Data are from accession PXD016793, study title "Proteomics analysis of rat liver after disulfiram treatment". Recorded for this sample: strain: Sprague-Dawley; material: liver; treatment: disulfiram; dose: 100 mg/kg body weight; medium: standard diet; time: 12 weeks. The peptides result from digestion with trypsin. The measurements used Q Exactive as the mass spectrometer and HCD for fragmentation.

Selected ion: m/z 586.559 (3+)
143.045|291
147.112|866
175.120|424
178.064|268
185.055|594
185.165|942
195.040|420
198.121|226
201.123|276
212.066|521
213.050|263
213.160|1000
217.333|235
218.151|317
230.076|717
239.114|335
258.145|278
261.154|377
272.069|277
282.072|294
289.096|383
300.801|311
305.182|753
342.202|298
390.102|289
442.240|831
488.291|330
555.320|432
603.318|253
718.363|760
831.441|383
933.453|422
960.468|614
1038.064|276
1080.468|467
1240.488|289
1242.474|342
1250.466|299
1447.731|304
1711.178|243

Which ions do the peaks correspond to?
147.112 y1 | 201.123 y2-NH3 | 212.066 b2-H2O | 213.050 b2-NH3 | 218.151 y2 | 230.076 b2 | 305.182 y3 | 390.102 b3 | 442.240 y4 | 555.320 y5 | 1080.468 y9 | 1240.488 y10

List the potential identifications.
DNC(cam)QC(cam)SDC(cam)YLHSAK [firm]

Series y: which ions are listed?
y1, y2, y3, y4, y5, y9 and y10.

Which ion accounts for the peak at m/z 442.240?
mz=442.240; ion=y4; description=the last 4 residues (HSAK), charge 1+

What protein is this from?
Gamma-butyrobetaine dioxygenase (Bbox1, Q9QZU7), residues 36 to 49.